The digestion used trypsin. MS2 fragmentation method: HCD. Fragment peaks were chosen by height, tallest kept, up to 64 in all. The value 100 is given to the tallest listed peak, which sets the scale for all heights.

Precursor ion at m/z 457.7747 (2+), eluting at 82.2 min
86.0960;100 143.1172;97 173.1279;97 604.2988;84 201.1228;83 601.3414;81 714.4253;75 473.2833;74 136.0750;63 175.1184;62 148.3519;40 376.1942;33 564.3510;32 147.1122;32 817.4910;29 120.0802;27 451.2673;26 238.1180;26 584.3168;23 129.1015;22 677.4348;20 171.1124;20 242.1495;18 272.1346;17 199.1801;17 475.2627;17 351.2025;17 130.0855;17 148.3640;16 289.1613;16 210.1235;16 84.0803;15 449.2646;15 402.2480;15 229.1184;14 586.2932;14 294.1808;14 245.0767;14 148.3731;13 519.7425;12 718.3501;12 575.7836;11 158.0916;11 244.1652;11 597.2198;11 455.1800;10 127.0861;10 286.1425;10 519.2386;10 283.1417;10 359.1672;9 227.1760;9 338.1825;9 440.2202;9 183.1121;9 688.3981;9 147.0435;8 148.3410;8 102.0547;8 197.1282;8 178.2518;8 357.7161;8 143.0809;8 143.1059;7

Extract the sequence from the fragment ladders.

Precursor: m/z 457.7747; charge: 2+; neutral mass: 913.535 Da.

y series from the C-terminal end, starting value H2O + H+ (19.018):
y1 175.1184: +156.1006 = R
y2 289.1613: +114.0429 = N
y3 402.2480: +113.0867 = L/I
y4 473.2833: +71.0353 = A
y5 601.3414: +128.0581 = Q
y6 714.4253: +113.0839 = L/I
From the last y ion up to MH+: 200.12 = a gap consistent with L/I + S, or T + V

From these steps alone: [200.12 Da]LQALNR. Mass does not tell L from I, so L stands for either.

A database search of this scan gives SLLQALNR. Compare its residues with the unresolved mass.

The gap of 200.12 is SL, calculated 200.116.
The peptide's calculated mass is 913.535 Da.

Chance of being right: 99%
Assigned peaks: 86.10 -> imm. L/I, 158.09 -> y1-NH3, 173.13 -> a2, 175.12 -> y1, 183.11 -> b2-H2O, 199.18 -> LL-CO internal, 201.12 -> b2, 227.18 -> LL internal, 242.15 -> LQ internal, 272.13 -> y2-NH3, 289.16 -> y2, 357.72 -> y6 2+, 402.25 -> y3, 449.26 -> p-NH3 2+, 473.28 -> y4, 584.32 -> y5-NH3, 601.34 -> y5, 714.43 -> y6